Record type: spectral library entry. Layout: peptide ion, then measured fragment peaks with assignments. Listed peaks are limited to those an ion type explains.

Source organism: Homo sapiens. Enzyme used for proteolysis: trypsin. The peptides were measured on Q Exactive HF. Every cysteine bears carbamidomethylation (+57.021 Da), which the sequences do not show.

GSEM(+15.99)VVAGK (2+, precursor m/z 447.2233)
72.081,999 [imm V];
84.045,43 [imm E-H2O];
84.081,550 [imm K-NH3];
102.056,147 [imm E];
117.066,85 [a2];
127.051,89 [b2-H2O];
129.102,285 [y1-H2O];
130.087,91 [y1-NH3];
145.061,170 [b2];
147.112,162 [y1];
204.134,293 [y2];
256.092,42 [b3-H2O];
275.171,285 [y3];
374.239,169 [y4];
438.218,41 [p-H2O++];
473.309,135 [y5];
556.345,81 [y6-CH4SO];
620.343,159 [y6]
Probability correct: 99%

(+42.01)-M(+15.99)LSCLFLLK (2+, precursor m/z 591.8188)
84.081,423 [imm K-NH3];
86.097,999 [imm L/I];
120.081,400 [imm F];
129.102,619 [y1-H2O];
130.086,368 [y1-NH3];
147.113,592 [y1];
242.187,29 [y2-H2O];
260.197,320 [y2];
373.281,110 [y3];
520.351,117 [y4];
583.304,44 [p-NH3++];
645.274,115 [b5-H2O];
663.285,265 [b5];
810.356,510 [b6];
923.444,295 [b7]
Probability correct: 85%